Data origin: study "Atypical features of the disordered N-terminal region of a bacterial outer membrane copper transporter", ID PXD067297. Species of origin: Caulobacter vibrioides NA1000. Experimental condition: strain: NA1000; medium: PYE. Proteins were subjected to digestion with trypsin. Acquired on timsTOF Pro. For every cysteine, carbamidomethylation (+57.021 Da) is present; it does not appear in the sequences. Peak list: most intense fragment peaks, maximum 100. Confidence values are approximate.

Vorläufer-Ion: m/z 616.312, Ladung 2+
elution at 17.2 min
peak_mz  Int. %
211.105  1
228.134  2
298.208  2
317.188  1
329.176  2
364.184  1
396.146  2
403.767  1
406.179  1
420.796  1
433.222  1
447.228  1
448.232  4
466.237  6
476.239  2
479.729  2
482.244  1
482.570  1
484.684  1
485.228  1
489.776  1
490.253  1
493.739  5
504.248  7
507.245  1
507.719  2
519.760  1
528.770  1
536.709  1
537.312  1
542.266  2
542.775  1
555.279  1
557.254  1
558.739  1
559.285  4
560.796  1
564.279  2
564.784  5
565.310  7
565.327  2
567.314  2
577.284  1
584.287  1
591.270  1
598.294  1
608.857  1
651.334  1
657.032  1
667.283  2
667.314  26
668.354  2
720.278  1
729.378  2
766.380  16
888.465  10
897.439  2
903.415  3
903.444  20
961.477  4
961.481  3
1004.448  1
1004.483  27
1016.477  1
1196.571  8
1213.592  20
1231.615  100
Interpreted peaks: b2-NH3 211.11, b2 228.13, b3 329.18, y4 447.23, b4-H2O 448.23, b4 466.24, y9-H2O(2+) 493.74, y5 504.25, a5 537.31, y10(2+) 559.29, b5 565.31, y6 667.31, y7 766.38, y8 903.44, y9 1004.48, precursor 1231.62
Peptide call: NLTHVYGNGTR
Confidence: very strong, 99%
Bond coverage: 7 of 10 | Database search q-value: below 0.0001 | Source protein: ABC transporter ATP-binding protein (CCNA_03681, A0A0H3CDR3) | Position in protein: 6-16 | Observed mass: 1230.609 Da | Termini: one end was not made by the enzyme | Order taken from the database: N8-R11